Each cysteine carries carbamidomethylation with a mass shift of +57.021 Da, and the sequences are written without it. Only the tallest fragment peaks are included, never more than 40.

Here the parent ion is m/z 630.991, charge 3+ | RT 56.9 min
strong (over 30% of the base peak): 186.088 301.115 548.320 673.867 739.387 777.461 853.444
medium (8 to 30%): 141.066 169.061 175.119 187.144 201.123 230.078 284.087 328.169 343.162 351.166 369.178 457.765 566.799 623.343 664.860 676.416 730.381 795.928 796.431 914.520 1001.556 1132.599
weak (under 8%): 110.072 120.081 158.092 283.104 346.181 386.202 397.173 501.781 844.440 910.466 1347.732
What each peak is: 175.119 -> y1+ +R, 548.320 -> y4+ +PYI, 676.416 -> y5+ +K, 777.461 -> y6+ +T, 914.520 -> y7+ +H, 457.765 -> y7++, 1001.556 -> y8+ +S, 1132.599 -> y9+ +M, 566.799 -> y9++, 623.343 -> y10++ +L, 673.867 -> y11++ +T, 739.387 -> y12++ +M, 795.928 -> y13++ +I, 853.444 -> y14++ +D, 910.466 -> y15++ +N, 186.088 -> b2+ +AN, 301.115 -> b3+ +D, 664.860 -> y11-H2O++, 730.381 -> y12-H2O++, 844.440 -> y14-H2O++, 169.061 -> b2-NH3+, 283.104 -> b3-H2O+, 284.087 -> b3-NH3+, 397.173 -> b4-NH3+, 158.092 -> a2+, 230.078 -> ND internal, 328.169 -> IMT-H2O internal, 343.162 -> NDI internal, 346.181 -> IMT internal, 110.072 -> immonium H, 796.431 -> y13++ iso1
Candidates:
- ANDIMTLMSHTKPYIR | almost certain, 99%
Formula: C82H135N23O24S2
Theoretical neutral mass: 1889.9492 Da
Explained intensity: 87%
Protein: AP-3 complex subunit delta-1 (AP3D1, O14617)
Residues: 148-163
Taxon: Homo sapiens
Observed mass: 1889.951 Da

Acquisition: This sample is of Homo sapiens origin. Fragmentation = HCD.